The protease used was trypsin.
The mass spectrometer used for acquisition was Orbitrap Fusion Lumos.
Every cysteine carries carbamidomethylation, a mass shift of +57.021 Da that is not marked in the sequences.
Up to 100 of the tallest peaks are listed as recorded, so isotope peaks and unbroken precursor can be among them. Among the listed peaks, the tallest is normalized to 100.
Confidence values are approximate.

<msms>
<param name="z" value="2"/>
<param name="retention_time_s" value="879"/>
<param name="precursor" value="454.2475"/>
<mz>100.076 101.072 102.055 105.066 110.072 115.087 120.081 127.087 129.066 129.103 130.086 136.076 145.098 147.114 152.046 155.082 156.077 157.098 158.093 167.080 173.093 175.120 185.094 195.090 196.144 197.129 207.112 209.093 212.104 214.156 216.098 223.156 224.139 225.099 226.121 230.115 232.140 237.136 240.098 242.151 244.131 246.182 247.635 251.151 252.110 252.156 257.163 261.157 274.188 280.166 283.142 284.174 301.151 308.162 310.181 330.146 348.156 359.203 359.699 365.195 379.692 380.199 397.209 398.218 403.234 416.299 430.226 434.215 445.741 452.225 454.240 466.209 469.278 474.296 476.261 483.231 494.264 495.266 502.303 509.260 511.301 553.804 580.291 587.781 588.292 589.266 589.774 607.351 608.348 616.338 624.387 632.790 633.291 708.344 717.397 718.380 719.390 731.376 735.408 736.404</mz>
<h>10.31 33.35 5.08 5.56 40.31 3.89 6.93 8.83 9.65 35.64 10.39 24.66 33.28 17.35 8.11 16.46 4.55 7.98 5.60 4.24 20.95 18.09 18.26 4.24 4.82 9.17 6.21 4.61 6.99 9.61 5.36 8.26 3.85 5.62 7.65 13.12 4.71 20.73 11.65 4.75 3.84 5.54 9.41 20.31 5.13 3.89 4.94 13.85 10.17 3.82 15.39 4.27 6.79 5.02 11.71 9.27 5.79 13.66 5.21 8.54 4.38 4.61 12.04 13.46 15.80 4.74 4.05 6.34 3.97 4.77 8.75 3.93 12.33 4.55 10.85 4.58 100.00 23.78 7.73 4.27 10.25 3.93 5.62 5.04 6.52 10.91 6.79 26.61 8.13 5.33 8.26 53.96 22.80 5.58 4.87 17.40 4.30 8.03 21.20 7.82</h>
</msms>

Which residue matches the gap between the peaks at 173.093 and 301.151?
The spacing comes out at 128.058. That corresponds to glutamine (Q), residue mass 128.059.

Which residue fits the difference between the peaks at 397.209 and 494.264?
The gap is 97.055, which matches proline (P), residue mass 97.053.

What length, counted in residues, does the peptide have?
Length: 8 residues.

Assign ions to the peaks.
147.114 y1, 310.181 y2, 397.209 y3, 494.264 y4, 247.635 y4++, 607.351 y5, 735.408 y6, 173.093 b2, 301.151 b3, 129.103 y1-H2O, 130.086 y1-NH3, 717.397 y6-H2O, 718.380 y6-NH3, 359.203 y6-H2O++, 155.082 b2-H2O, 283.142 b3-H2O, 145.098 a2, 445.741 precursor-NH3++, 330.146 internal PSY-H2O, 348.156 internal PSY, 101.072 Q immonium, 136.076 Y immonium, 495.266 y4 isotope, 608.348 y5 isotope, 719.390 y6-NH3 isotope, 736.404 y6 isotope

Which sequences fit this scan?
  ATQIPSYK - very high, 99%

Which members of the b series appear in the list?
b2 and b3.

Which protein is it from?
Prostatic acid phosphatase (ACP3, P15309), residues 274 to 281.

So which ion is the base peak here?
The annotation at m/z 494.264 is y4, which stands for the last 4 residues (PSYK), charge 1+.